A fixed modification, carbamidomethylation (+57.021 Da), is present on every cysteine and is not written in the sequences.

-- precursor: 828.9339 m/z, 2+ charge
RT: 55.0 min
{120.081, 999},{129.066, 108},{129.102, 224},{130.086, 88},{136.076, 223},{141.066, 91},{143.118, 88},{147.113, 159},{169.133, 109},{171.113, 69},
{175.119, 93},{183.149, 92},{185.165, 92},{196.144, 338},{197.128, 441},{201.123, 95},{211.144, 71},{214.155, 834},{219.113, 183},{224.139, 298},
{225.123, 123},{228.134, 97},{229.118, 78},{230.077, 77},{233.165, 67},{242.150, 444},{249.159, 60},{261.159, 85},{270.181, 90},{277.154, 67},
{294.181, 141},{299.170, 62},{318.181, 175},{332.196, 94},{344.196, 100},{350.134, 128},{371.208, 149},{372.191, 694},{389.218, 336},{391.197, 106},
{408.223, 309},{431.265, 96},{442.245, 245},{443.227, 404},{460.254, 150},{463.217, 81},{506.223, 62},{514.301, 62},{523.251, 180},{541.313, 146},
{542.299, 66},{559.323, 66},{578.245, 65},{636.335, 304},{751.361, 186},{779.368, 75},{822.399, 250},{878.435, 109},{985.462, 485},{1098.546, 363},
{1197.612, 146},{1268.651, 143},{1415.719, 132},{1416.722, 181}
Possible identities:
1. QLFAVIYADLDNFK - confident, 99%
Formula: C79H117N17O22
Calculated mass: 1655.8559 Da
Explained intensity: 82%
Cleavages seen: 12 of 13
Protein match: Stage 0 sporulation protein A homolog (Cthe_1805, A3DGE7)
Protein positions: 154-167
Protein's organism: Acetivibrio thermocellus
Neutral mass: 1655.853 Da
Stretches of unproven order: Q1-L2
Fragment assignments: 147.11 -> y_1 +K | 294.18 -> y_2 +F | 408.22 -> y_3 +N | 523.25 -> y_4 +D | 636.34 -> y_5 +L | 751.36 -> y_6 +D | 822.40 -> y_7 +A | 985.46 -> y_8 +Y | 1098.55 -> y_9 +I | 1197.61 -> y_10 +V | 1268.65 -> y_11 +A | 1415.72 -> y_12 +F | 242.15 -> b_2 +QL | 389.22 -> b_3 +F | 460.25 -> b_4 +A | 559.32 -> b_5 +V | 129.10 -> y_1-18 | 130.09 -> y_1-17 | 277.15 -> y_2-17 | 391.20 -> y_3-17 | 506.22 -> y_4-17 | 224.14 -> b_2-18 | 225.12 -> b_2-17 | 371.21 -> b_3-18 | 372.19 -> b_3-17 | 442.25 -> b_4-18 | 443.23 -> b_4-17 | 541.31 -> b_5-18 | 542.30 -> b_5-17 | 214.16 -> a_2 | 143.12 -> AV-28 internal | 171.11 -> AV internal | 201.12 -> DL-28 internal | 219.11 -> FA internal | 229.12 -> DL internal | 230.08 -> DN internal | 233.17 -> LF-28 internal | 261.16 -> LF internal | 318.18 -> FAV internal | 332.20 -> LFA internal | 350.13 -> YAD internal | 431.27 -> LFAV internal | 463.22 -> IYAD internal | 120.08 -> imm(F) | 136.08 -> imm(Y) | 1416.72 -> y_12 iso1

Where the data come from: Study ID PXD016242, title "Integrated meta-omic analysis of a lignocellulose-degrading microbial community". The sample: organism: SEM1b microbial consortium (Ruminiclostridium thermocellum, Coprothermobacter proteolyticus, Methanothermobacter thermautotrophicus and others); material: cells from culture; medium: spruce cellulose medium; time: 13 h. Enzyme used for proteolysis: trypsin. These are HCD spectra acquired on Q Exactive.